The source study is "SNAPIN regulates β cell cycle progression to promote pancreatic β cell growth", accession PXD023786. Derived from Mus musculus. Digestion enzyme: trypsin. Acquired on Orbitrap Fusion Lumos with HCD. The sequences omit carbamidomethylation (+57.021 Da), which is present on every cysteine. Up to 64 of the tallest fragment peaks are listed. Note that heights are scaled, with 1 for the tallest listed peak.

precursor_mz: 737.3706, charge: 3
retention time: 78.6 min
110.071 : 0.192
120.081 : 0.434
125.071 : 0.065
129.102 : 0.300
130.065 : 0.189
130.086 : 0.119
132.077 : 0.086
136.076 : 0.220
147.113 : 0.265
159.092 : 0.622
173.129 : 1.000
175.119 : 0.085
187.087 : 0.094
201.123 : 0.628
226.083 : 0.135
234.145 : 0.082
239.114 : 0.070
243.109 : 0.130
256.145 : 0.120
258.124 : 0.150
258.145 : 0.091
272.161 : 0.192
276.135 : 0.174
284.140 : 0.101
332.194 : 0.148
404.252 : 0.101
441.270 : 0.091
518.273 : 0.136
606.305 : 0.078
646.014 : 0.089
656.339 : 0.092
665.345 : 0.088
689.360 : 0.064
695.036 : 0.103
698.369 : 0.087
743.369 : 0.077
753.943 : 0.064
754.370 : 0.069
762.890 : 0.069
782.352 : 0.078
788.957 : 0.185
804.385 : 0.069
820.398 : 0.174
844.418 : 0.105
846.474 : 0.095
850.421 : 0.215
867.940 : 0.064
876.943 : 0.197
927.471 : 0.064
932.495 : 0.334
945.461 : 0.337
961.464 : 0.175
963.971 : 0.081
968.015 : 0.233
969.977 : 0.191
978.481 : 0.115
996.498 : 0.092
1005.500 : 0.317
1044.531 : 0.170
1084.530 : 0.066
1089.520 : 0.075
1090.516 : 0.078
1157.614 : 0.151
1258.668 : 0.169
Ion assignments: immonium H = 110.07, y1-18 = 129.10, y1-17 = 130.09, y1 = 147.11, immonium W = 159.09, a2 = 173.13, b2 = 201.12, int. HT = 239.11, int. AW = 258.12, int. ASV = 258.15, b3 = 272.16, y4 = 404.25, y6 = 656.34, y13-18^2 = 689.36, y13^2 = 698.37, y7 = 743.37, y14-17^2 = 754.37, y14^2 = 762.89, y15^2 = 820.40, y8 = 844.42, y16-18^2 = 867.94, y16^2 = 876.94, y9 = 945.46, y17-17^2 = 961.46, y17^2 = 969.98, y18-18^2 = 996.50, y18^2 = 1005.50, y10 = 1044.53, y11 = 1157.61, y12 = 1258.67
Assignment: SLAWLDEHTLVTTSHDASVK (0.99)
Molecular formula: C97H152N26O33; Intensity explained: 59%; Bond coverage: 15 of 19; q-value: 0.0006; Organism: Mus musculus; Precursor neutral mass: 2209.090 Da; Specificity: one end was not made by the enzyme; Order not fixed by the main ion series: S1-L2, H15-D16, A17-V19